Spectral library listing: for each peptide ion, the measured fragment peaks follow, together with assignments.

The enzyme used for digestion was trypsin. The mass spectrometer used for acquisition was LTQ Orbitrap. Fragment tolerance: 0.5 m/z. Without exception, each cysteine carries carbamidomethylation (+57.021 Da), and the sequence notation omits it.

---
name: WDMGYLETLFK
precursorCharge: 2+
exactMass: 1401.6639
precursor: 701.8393
mz_values: [284.45,285.12,286.16,294.17,302.10,303.16,407.34,433.21,473.17,474.44,490.24,508.43,509.48,527.34,551.17,577.33,607.27,608.22,619.52,625.07,635.22,636.19,637.43,638.48,653.28,654.38,681.31,682.33,683.64,684.70,691.76,693.48,724.39,738.25,748.37,749.35,750.47,751.47,766.23,878.28,879.41,894.60,895.42,896.48,913.44,914.71,947.47,970.57,971.66,1073.95,1075.63,1091.29,1092.46,1101.61,1102.61,1109.40,1156.53,1216.79,1217.70,1238.41,1239.29,1240.23,1256.55,1257.58]
intensity_values: [4,15,4,6,21,4,3,11,7,7,4,18,4,9,5,3,3,4,4,4,9,12,25,8,24,6,10,5,9,36,3,100,3,4,5,5,62,15,10,9,4,4,14,5,23,8,5,42,21,3,3,4,4,67,29,8,4,8,5,7,7,4,7,6]
assignment: [null,"b2-17",null,"y2","b2",null,"y3","b3",null,null,"b4","y4","y4 M+1",null,null,null,null,null,null,null,"b5-18",null,"y5","y5 M+1","b5","b5 M+1",null,null,null,null,null,null,null,null,"b6-18",null,"y6","y6 M+1","b6",null,null,null,"b7",null,"y7",null,null,"y8","y8 M+1",null,null,null,null,"y9","y9 M+1","b9",null,null,null,null,null,null,"b10","b10 M+1"]
Match probability: 0.99

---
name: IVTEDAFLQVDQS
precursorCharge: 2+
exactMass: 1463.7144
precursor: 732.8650
mz_values: [331.26,332.15,349.15,430.06,448.19,449.28,471.34,558.44,559.33,576.35,577.34,584.33,611.08,618.25,625.19,629.24,630.20,671.26,672.03,680.43,681.62,689.28,690.34,697.50,700.31,703.09,706.21,706.97,711.87,713.38,714.69,715.58,720.52,722.51,723.70,757.70,758.37,759.24,776.22,777.23,818.50,819.56,836.42,837.56,843.28,871.25,872.31,889.32,890.41,905.49,907.39,939.40,982.26,999.44,1000.37,1017.43,1018.43,1021.99,1098.39,1099.50,1116.42,1117.57,1231.30,1232.26]
intensity_values: [9,4,23,8,32,7,8,15,7,80,14,7,5,4,6,43,11,13,11,51,6,60,17,4,4,5,6,4,5,9,20,27,6,7,8,4,14,5,58,18,4,5,34,11,4,25,9,97,28,5,5,4,6,9,4,90,25,4,9,7,100,43,10,8]
assignment: [null,null,"y3","y4-18","y4","y4 M+1",null,"b5","b5 M+1","y5","y5 M+1",null,null,null,null,"b6","b6 M+1","y6-18",null,null,null,"y6","y6 M+1",null,null,null,null,null,null,null,null,null,null,null,"parent-18(2+)",null,"b7-18","b7-18 M+1","b7","b7 M+1",null,null,"y7","y7 M+1",null,"b8-18","b8-18 M+1","b8","b8 M+1",null,"y8",null,null,"b9-18",null,"b9","b9 M+1",null,"b10-18",null,"b10","b10 M+1",null,null]
Match probability: 0.99

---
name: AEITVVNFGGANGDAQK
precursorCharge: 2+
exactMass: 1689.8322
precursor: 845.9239
mz_values: [346.10,496.05,514.20,518.15,595.05,613.23,614.27,632.20,689.45,724.77,725.57,726.52,727.33,732.17,745.93,747.15,760.31,761.30,817.30,818.30,827.62,828.52,829.40,836.00,836.70,837.47,856.32,857.23,874.17,914.26,930.76,931.59,941.19,942.16,964.36,965.30,975.58,976.41,988.43,1042.08,1059.19,1060.49,1061.35,1062.23,1063.31,1078.33,1079.34,1080.31,1091.26,1104.24,1105.63,1173.19,1177.27,1178.37,1205.24,1206.27,1207.28,1273.54,1276.18,1345.26,1416.31,1527.48,1544.24,1545.31]
intensity_values: [14,31,31,28,31,32,29,34,23,79,63,29,18,17,36,21,72,30,95,45,32,62,31,57,72,90,15,21,40,19,18,15,30,22,58,21,24,32,15,16,41,24,28,27,19,89,50,18,15,30,15,17,100,51,55,49,15,16,19,20,14,14,24,28]
assignment: ["y3",null,"b5","y5",null,"b6",null,"y6","y14(2+)",null,null,null,"b7",null,"y15(2+)",null,"y8","y8 M+1","y9","y9 M+1",null,null,null,null,"parent-18(2+)",null,"b8-18",null,null,"b9-17",null,null,null,null,"y10","y10 M+1",null,null,"b10",null,null,null,"y11-17",null,null,"y11","y11 M+1",null,null,null,null,null,"y12","y12 M+1",null,null,null,null,null,null,null,null,null,null]
Match probability: 0.99